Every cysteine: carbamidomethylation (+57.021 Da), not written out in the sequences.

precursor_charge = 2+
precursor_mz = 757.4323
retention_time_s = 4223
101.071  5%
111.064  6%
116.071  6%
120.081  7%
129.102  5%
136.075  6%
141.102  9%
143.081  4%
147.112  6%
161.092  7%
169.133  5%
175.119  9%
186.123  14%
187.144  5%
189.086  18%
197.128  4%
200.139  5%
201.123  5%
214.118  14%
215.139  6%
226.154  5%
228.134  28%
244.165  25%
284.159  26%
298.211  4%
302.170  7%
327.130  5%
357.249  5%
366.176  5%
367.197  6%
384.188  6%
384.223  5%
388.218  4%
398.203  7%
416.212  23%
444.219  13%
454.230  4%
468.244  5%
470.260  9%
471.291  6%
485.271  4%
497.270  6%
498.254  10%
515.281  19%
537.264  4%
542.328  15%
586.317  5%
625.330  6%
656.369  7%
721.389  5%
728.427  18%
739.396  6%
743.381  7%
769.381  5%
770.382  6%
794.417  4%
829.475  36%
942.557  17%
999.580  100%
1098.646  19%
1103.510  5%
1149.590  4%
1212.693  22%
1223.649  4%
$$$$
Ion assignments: {"y1 +K": 147.11, "y2 +P": 244.17, "y3 +L": 357.25, "y4 +N": 471.29, "y5 +A": 542.33, "y7 +SV": 728.43, "y8 +T": 829.48, "y9 +L": 942.56, "y10 +G": 999.58, "y11 +V": 1098.65, "y12 +N": 1212.69, "b2 +ST": 189.09, "b3 +I": 302.17, "b4 +N": 416.21, "b5 +V": 515.28, "y1-18": 129.10, "y2-18": 226.15, "b3-18": 284.16, "b4-18": 398.20, "b5-18": 497.27, "b5-17": 498.25, "a2": 161.09, "a4": 388.22, "internal NV-28": 186.12, "internal TI-28": 187.14, "internal TI-18": 197.13, "internal IN-28": 200.14, "internal NV": 214.12, "internal TI": 215.14, "internal IN": 228.13, "internal INVG": 384.22}
Peptide: STINVGLTSVANLPK (confidence 99%)
Elemental formula: C66H116N18O22 | Matched intensity: 72% | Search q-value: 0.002 | Cleavage: one end was not made by the enzyme

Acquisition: The sample was prepared from Sus scrofa domesticus. Conditions of this sample: material: cerebellar synaptosome AMPA receptor complexes; treatment: GluA4 nanobody (Nb74) pull-down. Proteolysis was carried out with trypsin. Recorded with HCD fragmentation (instrument: Q Exactive Plus).